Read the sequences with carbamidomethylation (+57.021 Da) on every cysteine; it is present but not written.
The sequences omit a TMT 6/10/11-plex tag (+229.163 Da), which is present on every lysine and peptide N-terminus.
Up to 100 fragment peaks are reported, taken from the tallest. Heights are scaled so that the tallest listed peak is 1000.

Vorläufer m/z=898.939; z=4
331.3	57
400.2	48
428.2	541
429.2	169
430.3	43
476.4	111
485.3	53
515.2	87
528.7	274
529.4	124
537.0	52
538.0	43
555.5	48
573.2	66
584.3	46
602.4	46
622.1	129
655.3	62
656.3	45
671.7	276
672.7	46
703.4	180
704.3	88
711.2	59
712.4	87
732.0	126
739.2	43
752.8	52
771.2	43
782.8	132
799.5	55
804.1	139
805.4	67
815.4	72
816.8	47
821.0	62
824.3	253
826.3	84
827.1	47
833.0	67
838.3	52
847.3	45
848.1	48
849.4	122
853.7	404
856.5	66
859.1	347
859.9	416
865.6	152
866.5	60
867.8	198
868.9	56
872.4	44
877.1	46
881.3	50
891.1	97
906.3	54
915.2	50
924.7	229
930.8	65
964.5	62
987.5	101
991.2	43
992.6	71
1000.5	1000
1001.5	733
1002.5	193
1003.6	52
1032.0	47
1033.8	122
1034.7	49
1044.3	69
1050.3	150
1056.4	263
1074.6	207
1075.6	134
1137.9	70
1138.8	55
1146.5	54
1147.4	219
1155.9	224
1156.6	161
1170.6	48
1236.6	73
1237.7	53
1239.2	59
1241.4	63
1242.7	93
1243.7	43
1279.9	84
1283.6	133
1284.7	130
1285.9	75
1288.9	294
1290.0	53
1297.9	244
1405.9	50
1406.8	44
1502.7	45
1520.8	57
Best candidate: GPSLAGSSTSPAYGTTSLNSDEPSVPVTTSSPPSQ 90%
PTMs: only the fixed ones
Matched intensity: 40%
Backbone bonds with an ion: 16 of 34
From protein: Niemann-Pick type protein 1B (PAPYR_1949, A0ABQ8UVJ2)
Observed mass: 3591.727 Da
Marked peaks:
1000.5,y(10)
1001.5,y(10) 13C
428.2,y(4)
1056.4,b(10)-H2O
1155.9,b(22)++
1074.6,b(10)
703.4,y(7)
429.2,y(4) 13C
1075.6,b(10) 13C
1283.6,y(13)
1284.7,y(13) 13C
622.1,b(12)++
732.0,b(14)++
1033.8,b(20)++
987.5,b(9)
1242.7,b(12)
704.3,y(7) 13C
515.2,y(5)
712.4,b(6)
655.3,b(5)
331.3,y(3)
799.5,b(7)
1405.9,b(13)
602.4,y(6)
1406.8,b(13) 13C
1243.7,b(12) 13C

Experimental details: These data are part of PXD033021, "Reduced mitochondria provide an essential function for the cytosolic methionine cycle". The sample originates from Paratrimastix pyriformis. Recorded for this sample: material: cells; tmt channels: differential centrifugation subcellular fractions (LOPIT). Proteins were subjected to digestion with trypsin. Instrument = Orbitrap Fusion; fragmentation = CID. Fragments were measured at unit resolution, so match them within 0.5 m/z.